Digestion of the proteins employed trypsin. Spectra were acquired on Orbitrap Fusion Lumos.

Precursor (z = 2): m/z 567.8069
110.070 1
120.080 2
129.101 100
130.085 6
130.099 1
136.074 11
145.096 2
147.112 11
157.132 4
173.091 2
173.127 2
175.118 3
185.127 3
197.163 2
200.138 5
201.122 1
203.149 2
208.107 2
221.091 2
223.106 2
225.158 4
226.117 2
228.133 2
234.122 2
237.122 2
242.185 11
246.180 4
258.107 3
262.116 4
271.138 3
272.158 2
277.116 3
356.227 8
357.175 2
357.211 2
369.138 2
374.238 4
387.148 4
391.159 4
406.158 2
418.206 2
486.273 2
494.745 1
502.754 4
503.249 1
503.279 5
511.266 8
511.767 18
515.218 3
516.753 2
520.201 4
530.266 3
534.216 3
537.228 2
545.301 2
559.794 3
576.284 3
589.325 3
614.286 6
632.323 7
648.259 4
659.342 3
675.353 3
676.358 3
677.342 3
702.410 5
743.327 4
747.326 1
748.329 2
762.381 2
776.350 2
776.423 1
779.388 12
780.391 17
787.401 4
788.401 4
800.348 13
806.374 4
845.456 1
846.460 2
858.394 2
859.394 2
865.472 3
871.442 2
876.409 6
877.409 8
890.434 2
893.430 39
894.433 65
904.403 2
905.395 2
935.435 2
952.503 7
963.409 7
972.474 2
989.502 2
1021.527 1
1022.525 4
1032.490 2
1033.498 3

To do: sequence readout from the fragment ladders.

Precursor: m/z 567.8069; charge: 2+; neutral mass: 1133.599 Da.

Starting from water plus a proton (19.018), the y series reads from the C-terminus:
y1 147.112: +128.094 = K
y2 246.180: +99.068 = V
y3 374.238: +128.058 = Q
y4 503.279: +129.041 = E
y5 632.323: +129.044 = E
y6 779.388: +147.065 = F
y7 893.430: +114.042 = N
y8 1021.527: +128.097 = K
Remaining mass between the last y ion and MH+: 113.08 = L/I

b series, reading in from the N-terminus, initial value a proton (1.007):
b2 242.185: +241.178 = a gap (could be K + L/I, in either order)
b3 356.227: +114.042 = N

LKNFEEQVK, calculated mass 1133.608 Da, is the peptide that was matched. The steps do not tell L from I, so the letters chosen there are not shown by the ladders.

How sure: 0.99
Peak identities: 129.101 = y1-H2O, 893.430 = y7, 779.388 = y6, 242.185 = b2, 147.112 = y1, 511.266 = y8++, 356.227 = b3, 632.323 = y5, 876.409 = y7-NH3, 130.085 = y1-NH3, 503.279 = y4, 520.201 = int. NFEE, 391.159 = int. NFE, 374.238 = y3, 387.148 = int. EEQ, 225.158 = b2-NH3, 502.754 = y8-NH3++, 246.180 = y2, 534.216 = int. FEEQ, 369.138 = int. EEQ-H2O, 357.211 = y3-NH3, 120.080 = immonium F, 357.175 = int. EQV, 486.273 = b4-NH3, 406.158 = int. FEE, 1021.527 = y8